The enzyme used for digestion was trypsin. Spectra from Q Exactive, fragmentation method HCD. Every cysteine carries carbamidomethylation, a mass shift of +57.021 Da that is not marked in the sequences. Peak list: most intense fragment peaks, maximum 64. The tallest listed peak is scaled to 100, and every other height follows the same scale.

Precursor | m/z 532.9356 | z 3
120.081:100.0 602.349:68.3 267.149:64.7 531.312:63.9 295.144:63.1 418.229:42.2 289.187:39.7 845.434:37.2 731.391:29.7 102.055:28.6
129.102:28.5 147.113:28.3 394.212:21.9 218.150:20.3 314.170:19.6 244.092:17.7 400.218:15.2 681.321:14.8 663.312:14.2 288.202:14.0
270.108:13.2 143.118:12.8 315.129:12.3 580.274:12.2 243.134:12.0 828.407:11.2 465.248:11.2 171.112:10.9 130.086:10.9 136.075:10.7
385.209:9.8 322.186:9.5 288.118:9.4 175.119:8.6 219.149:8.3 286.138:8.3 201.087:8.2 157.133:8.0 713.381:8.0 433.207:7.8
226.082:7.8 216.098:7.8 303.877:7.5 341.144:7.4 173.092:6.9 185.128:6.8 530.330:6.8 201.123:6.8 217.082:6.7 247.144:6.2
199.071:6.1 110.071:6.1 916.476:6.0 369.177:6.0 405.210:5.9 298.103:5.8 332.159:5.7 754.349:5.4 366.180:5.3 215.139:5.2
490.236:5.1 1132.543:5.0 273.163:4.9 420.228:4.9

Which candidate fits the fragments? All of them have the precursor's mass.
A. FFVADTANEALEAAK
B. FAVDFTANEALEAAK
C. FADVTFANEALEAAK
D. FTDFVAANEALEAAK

A, namely FFVADTANEALEAAK. Matched fragment ions of the b and y series: 15 for A, 12 for B, 11 for C and 10 for D.

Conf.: high
Ions assigned:
102.055 → immonium E
120.081 → immonium F
129.102 → y1-H2O
130.086 → y1-NH3
143.118 → int(VA-CO)
147.113 → y1
157.133 → int(AL-CO)
171.112 → int(VA)
173.092 → int(TA)
185.128 → int(AL)
199.071 → int(DT-H2O)
201.087 → int(EA)
201.123 → y2-NH3
215.139 → int(LE-CO)
216.098 → int(NE-CO)
217.082 → int(DT)
218.150 → y2
219.149 → int(FV-CO)
226.082 → int(NE-H2O)
243.134 → int(LE)
244.092 → int(NE)
247.144 → int(FV)
267.149 → a2
270.108 → int(ADT-H2O)
286.138 → int(VAD)
288.118 → int(ADT)
289.187 → y3
295.144 → b2
314.170 → int(EAL)
315.129 → int(ANE)
385.209 → int(ALEA)
394.212 → b3
400.218 → y4-H2O
418.229 → y4
433.207 → int(FVAD)
465.248 → b4
531.312 → y5
580.274 → b5
602.349 → y6
663.312 → b6-H2O
681.321 → b6
713.381 → y7-H2O
731.391 → y7
828.407 → y8-NH3
845.434 → y8
916.476 → y9
1132.543 → y11